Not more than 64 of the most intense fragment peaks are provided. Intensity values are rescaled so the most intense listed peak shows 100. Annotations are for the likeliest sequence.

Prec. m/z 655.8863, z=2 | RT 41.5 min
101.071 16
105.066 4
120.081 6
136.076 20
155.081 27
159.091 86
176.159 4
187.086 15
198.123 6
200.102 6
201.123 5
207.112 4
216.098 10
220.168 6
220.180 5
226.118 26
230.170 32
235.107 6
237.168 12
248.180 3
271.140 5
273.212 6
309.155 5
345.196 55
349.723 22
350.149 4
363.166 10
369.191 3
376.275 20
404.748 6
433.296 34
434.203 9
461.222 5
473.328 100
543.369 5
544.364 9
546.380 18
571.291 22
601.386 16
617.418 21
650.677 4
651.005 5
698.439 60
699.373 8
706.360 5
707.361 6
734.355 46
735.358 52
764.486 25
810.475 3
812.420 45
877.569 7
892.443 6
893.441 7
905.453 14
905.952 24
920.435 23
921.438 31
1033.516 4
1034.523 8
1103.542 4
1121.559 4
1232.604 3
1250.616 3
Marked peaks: 376.275 y1+, 433.296 y2+, 546.380 y3+, 617.418 y4+, 764.486 y5+, 877.569 y6+, 235.107 b2+, 363.166 b3+, 434.203 b4+, 207.112 a2+, 101.071 immonium Q, 120.081 immonium F, 136.076 immonium Y, 230.170 whole tag
Best hit: YAQALFALGK[TMT6plex]
Estimated confidence: 99%
Formula: C60[13C]4H100N13[15N]O15
Error: -1.3 ppm
Explained intensity: 21%
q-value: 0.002
Protein: ATP synthase subunit delta (atpH, A0ABX6NIG0)
Residues: 10-19
Observed mass: 1309.758 Da
Stretches of unproven order: Y1-A2

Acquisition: Origin (species): Oceanidesulfovibrio marinus. Experimental condition: run type: fraction series; strain: CS1; material: cells. The protease used was trypsin. The fragmentation method was HCD, and the measurements were made on Q Exactive Plus.